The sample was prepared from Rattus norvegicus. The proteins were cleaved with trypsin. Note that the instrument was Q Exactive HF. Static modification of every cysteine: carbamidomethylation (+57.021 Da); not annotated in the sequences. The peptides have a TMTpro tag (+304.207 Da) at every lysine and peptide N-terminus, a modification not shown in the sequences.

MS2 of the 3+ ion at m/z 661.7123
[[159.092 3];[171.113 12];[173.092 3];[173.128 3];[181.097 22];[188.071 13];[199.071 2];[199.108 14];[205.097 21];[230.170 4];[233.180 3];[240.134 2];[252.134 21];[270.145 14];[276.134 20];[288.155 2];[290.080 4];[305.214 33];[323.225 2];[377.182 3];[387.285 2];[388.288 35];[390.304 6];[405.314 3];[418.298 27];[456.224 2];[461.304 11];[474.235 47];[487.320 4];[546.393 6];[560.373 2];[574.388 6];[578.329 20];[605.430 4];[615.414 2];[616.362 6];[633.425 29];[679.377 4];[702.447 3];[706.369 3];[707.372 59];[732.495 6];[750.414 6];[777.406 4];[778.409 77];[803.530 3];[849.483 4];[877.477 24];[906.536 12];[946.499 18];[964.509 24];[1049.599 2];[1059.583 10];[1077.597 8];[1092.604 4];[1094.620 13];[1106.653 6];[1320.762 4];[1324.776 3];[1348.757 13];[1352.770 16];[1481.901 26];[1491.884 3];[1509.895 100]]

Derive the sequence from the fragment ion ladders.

The precursor at m/z 661.7123 with charge 3+ has a neutral mass of 1982.115 Da.

y fragments, read from the C-terminus, starting with one water and one proton (19.018):
y1 205.097: +186.079 = W
y2 276.134: +71.037 = A
y3 377.182: +101.048 = T
y4 474.235: +97.053 = P
y5 906.536: +432.301 = K(+304.21)
y7 1106.653: +200.117 = a gap that could be L/I + S, or T + V
What is left from the last y ion to MH+: 876.47 = an unresolved gap

b ions read from the N-terminal end; the starting point is a proton (1.007):
b1 418.298: +417.291 = L/I with the terminal +304.21
b2 578.329: +160.031 = C(+57.02)
b3 707.372: +129.043 = E
b4 778.409: +71.037 = A
b5 877.477: +99.068 = V
b6 964.509: +87.032 = S
b7 1077.597: +113.088 = L/I
b8 1509.895: +432.298 = K(+304.21)

Assigned peptide ICEAVSLKPTAW, theoretical mass 1982.116 Da. The ladders do not distinguish L from I.

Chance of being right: 0.99
Peak annotations: b8 1509.895; b4 778.409; b3 707.372; y4 474.235; tag ion 305.214; internal-SLK 633.425; b1 418.298; a8 1481.901; b5 877.477; b6 964.509; internal-PT-H2O 181.097; internal-PTA-H2O 252.134; y1 205.097; y2 276.134; b2 578.329; b6-H2O 946.499; internal-PT 199.108; internal-PTA 270.145; internal-AV 171.113; y5 906.536; b7-H2O 1059.583; b7 1077.597; internal-LK 546.393; y7 1106.653; internal-VSLK 732.495; a4 750.414; a1 390.304; a3 679.377; a5 849.483; internal-CE 290.080; y3 377.182; b8-H2O 1491.884; imm(W) 159.092; internal-TA 173.092; internal-KPTA 702.447; y4-H2O 456.224; a7 1049.599; internal-SLK-H2O 615.414